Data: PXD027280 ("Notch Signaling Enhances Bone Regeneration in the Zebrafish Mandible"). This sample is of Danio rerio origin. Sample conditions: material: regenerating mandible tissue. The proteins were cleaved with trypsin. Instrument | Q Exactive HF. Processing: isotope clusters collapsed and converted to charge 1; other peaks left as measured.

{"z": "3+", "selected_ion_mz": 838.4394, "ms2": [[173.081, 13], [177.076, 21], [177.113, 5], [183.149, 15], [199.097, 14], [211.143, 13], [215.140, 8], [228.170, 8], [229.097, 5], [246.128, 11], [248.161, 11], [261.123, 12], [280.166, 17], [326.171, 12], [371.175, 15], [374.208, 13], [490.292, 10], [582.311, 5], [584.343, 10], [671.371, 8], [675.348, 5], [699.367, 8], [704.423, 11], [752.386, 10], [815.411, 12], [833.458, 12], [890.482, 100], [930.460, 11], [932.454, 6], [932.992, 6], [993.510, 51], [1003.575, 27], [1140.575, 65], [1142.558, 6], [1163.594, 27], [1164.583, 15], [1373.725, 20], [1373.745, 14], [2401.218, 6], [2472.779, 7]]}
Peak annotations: 890.482 is y8, 1140.575 is b9, 993.510 is b8, 1163.594 is y10, 1003.575 is y9, 1373.725 is y12, 371.175 is int(PLC[Carbamidomethyl]), 183.149 is int(PL-CO), 374.208 is int(LPY), 211.143 is int(PL), 261.123 is int(PY), 326.171 is b3, 833.458 is y7, 815.411 is int(PYIFFF), 248.161 is y2, 704.423 is y6, 490.292 is y4, 752.386 is y13-NH3^2, 584.343 is int(PLPYI), 699.367 is b6, 215.140 is int(TL), 582.311 is y10^2
Interpretation: DPLPYIFFFPLC[Carbamidomethyl]LGETLEITK
Conf.: very high, 99%
Modified residues: carbamidomethylation on C12 | Molecular formula: C122H181N23O32S | Calculated monoisotopic mass: 2512.2964 Da | Intensity explained: 72% | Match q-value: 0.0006 | Source protein: Alpha-2-macroglobulin precursor (a2m2d, A0AB13A9Y3) | Organism: Danio rerio | Neutral mass: 2512.296 Da